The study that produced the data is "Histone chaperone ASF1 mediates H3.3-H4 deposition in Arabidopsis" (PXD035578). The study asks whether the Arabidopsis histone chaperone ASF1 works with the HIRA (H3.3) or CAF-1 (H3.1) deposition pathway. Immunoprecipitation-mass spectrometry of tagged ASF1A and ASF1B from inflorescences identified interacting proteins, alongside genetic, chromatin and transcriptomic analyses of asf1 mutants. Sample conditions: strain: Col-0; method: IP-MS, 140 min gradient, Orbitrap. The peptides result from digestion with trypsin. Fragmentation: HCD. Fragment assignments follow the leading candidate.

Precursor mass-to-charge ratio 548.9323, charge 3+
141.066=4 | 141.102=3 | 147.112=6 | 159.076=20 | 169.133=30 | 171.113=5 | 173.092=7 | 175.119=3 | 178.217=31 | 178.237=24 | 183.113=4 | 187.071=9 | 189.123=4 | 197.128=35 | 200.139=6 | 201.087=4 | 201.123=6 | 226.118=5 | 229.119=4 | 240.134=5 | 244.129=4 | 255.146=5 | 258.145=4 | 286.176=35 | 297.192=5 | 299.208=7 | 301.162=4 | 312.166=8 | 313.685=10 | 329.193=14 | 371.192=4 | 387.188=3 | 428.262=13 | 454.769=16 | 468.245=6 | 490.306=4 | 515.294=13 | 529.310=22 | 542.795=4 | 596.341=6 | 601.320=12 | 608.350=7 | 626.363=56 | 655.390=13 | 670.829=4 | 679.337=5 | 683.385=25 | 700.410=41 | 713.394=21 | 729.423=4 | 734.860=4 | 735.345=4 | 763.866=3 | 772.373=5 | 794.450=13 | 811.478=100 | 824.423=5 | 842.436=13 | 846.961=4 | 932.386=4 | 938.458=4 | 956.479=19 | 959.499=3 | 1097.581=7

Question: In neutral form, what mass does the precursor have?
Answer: 1643.775 Da, which is the difference m/z − 1.00728 multiplied by 3.

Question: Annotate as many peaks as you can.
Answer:
175.119: y1 +R
329.193: y3 +GP
428.262: y4 +V
529.310: y5 +T
626.363: y6 +P
313.685: y6^2
713.394: y7 +S
842.436: y8 +E
956.479: y9 +N
542.795: y10^2 +K
679.337: y13^2 +GTD
772.373: y15^2 +GE
159.076: b2 +TG
255.146: y2-NH3
312.166: y3-NH3
608.350: y6-H2O
824.423: y8-H2O
670.829: y13-NH3^2
734.860: y14-H2O^2
735.345: y14-NH3^2
141.066: b2-H2O
240.134: internal TVG-H2O
258.145: internal TVG

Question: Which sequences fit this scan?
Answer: TGEGTDKNESPTVGPR
Reliability: 0.99
Lower-ranked matches: -

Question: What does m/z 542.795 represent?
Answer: Identity of m/z 542.795: y10^2 - the last 10 residues (KNESPTVGPR), charge 2+.